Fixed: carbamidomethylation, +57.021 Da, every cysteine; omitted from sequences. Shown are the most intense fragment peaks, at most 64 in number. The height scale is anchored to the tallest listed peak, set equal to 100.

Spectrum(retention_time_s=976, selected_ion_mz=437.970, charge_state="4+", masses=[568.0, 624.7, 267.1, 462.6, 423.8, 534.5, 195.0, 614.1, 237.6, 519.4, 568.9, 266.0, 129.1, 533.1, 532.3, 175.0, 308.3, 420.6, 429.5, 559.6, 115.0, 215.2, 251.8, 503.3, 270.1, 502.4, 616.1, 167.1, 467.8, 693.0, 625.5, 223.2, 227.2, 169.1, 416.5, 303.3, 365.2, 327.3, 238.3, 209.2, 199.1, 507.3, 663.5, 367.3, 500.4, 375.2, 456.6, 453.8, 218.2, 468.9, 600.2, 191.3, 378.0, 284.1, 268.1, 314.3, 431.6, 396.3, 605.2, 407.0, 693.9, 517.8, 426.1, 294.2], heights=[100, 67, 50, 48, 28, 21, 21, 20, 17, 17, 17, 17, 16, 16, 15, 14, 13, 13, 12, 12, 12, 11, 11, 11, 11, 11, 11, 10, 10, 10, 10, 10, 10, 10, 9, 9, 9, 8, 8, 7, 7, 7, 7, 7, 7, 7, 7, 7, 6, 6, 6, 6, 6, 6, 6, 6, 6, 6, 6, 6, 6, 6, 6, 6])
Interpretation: GHAVHLAERDCSLQR (prob. 99%)
Backbone bonds with an ion: 10 of 14 | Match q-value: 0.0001 | Order taken from the database: G1-H2, R9-C11, S12-L13
Annotated peaks:
175.0 y1
303.3 y2
503.3 y4
467.8 y7++
532.3 y8++
568.0 y9++
624.7 y10++
693.0 y11++
462.6 y11+++
195.0 b2
266.0 b3
365.2 b4
251.8 b5++
308.3 b6++
167.1 a2

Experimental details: The sample derives from Methylorubrum extorquens PA1. Sample conditions: strain: PA1; material: bacterial cells. The proteins had been digested by trypsin. The spectra come from Orbitrap Fusion, and fragmentation was by HCD. Fragment m/z values are accurate only to about 0.5.